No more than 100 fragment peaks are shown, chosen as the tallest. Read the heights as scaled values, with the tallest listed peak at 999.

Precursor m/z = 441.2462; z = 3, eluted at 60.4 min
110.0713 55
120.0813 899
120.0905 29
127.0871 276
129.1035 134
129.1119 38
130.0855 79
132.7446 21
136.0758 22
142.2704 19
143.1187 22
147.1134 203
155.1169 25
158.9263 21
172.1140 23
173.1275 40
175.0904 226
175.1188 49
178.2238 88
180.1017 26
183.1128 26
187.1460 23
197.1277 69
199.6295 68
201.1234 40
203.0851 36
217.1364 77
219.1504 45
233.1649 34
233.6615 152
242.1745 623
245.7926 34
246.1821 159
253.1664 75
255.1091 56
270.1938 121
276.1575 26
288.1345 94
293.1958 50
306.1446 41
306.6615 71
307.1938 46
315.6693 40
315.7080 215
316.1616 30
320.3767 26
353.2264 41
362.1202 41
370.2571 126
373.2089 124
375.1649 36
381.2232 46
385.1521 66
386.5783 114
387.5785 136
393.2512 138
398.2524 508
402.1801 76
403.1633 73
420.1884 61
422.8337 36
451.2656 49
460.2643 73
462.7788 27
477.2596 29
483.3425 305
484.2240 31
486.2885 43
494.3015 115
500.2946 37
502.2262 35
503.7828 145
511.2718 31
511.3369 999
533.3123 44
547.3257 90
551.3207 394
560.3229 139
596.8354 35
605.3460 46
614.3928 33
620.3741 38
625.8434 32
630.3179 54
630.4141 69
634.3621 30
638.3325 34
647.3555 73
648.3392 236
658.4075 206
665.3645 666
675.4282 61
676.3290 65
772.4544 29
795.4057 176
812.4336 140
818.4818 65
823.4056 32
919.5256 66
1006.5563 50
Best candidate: AMLSTGFKIPEK
Probability: 99%
Calculated mass: 1320.7112 Da | Matched intensity: 27% | Cleavages seen: 10 of 11 | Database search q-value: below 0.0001 | Protein: Multifunctional protein CAD (Cad, B2RQC6) | Protein's organism: Mus musculus | Precursor neutral mass: 1320.717 Da
Ions assigned: 120.0813: F immonium; 551.3207: y10-H2O 2+; 175.0904: a2; 147.1134: y1; 503.7828: y9 2+; 560.3229: y10 2+; 129.1035: y1-H2O; 373.2089: y3; 288.1345: int(TGF-H2O); 130.0855: y1-NH3; 460.2643: y8 2+; 919.5256: y8; 818.4818: y7; 1006.5563: y9; 451.2656: y8-H2O 2+; 486.2885: y4; 306.1446: int(TGF); 203.0851: b2; 614.3928: y5; 625.8434: y11 2+; 276.1575: y2
Likely co-fragmented peptide: LRQIFNGTFVK (3+, m/z 441.59): 246.1821: y2; 270.1938: b2; 393.2512: y3; 398.2524: b3; 494.3015: y4; 511.3369: b4; 658.4075: b5; 665.3645: y6; 812.4336: y7

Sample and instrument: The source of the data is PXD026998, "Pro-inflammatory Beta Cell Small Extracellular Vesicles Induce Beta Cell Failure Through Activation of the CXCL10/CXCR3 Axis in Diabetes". Species of origin: Mus musculus. Experimental condition: strain: MIN6; material: small extracellular vesicles from beta cells; treatment: pro-inflammatory cytokines. Peptides were produced with trypsin as the protease. The instrument was Orbitrap Fusion Lumos, and the fragmentation method was HCD.